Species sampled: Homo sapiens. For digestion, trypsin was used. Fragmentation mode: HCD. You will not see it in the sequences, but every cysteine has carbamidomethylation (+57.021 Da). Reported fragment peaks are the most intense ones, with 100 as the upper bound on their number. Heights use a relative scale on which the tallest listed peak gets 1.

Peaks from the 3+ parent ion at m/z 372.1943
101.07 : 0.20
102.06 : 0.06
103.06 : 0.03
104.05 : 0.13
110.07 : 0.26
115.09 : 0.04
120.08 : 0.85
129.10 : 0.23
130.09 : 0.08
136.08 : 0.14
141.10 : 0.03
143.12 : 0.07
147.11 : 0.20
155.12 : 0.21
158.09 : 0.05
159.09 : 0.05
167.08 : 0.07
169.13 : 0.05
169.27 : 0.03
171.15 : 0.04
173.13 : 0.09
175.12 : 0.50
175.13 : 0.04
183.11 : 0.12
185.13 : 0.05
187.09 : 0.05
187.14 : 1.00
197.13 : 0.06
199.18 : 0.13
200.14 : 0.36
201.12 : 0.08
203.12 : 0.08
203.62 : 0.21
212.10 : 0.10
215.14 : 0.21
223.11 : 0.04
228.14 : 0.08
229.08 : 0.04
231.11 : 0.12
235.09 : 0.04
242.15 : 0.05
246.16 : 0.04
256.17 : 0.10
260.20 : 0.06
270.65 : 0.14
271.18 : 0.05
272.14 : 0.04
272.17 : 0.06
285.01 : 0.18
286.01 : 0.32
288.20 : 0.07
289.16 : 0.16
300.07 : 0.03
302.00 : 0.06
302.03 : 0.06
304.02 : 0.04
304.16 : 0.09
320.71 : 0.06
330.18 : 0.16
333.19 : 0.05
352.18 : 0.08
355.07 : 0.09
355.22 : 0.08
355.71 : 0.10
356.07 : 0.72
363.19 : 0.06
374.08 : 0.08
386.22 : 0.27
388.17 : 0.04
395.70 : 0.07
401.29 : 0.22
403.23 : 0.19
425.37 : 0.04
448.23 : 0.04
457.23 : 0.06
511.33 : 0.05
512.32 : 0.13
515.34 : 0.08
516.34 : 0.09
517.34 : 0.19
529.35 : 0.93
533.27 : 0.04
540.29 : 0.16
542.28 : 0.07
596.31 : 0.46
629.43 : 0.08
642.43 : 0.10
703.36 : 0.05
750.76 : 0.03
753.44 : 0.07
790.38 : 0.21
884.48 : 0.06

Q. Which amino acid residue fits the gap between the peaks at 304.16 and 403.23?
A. Subtraction gives 99.07, which matches the residue mass of valine (V) (99.07).

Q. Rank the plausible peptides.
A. PNLSYHVER (high)

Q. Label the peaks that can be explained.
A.
m/z 102.06: immonium E
m/z 110.07: immonium H
m/z 136.08: immonium Y
m/z 158.09: y1-NH3
m/z 175.12: y1
m/z 212.10: b2
m/z 270.65: y4^2
m/z 304.16: y2
m/z 352.18: y5^2
m/z 395.70: y6^2
m/z 403.23: y3
m/z 540.29: y4
m/z 703.36: y5
m/z 790.38: y6